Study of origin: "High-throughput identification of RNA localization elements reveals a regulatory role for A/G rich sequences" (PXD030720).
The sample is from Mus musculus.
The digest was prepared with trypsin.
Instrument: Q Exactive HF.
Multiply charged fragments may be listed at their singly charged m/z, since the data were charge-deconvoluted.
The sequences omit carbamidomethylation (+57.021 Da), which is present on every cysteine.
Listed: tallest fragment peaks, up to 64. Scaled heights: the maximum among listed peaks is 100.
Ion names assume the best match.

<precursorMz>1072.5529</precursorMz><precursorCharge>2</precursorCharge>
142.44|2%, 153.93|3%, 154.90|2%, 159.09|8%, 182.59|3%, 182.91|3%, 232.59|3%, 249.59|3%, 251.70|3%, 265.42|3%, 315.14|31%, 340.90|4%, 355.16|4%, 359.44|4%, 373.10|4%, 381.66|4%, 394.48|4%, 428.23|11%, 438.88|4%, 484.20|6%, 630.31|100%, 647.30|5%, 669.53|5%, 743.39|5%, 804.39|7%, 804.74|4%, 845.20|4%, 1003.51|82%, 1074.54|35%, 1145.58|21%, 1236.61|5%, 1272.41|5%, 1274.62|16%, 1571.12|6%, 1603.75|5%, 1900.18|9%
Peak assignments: y5 = 630.31 | y8 = 1003.51 | y9 = 1074.54 | b2 = 315.14 | y10 = 1145.58 | y11 = 1274.62 | b3 = 428.23 | imm. W = 159.09 | PQEE internal = 484.20 | y6 = 743.39 | PQE internal = 355.16
Sequence: WQLLSELEAAPYLPQEEK [0.90]
Modified residues: none | Molecular formula: C99H150N22O31 | Calculated monoisotopic mass: 2143.0837 Da | Mass error: +3.5 ppm | Explained intensity: 75% | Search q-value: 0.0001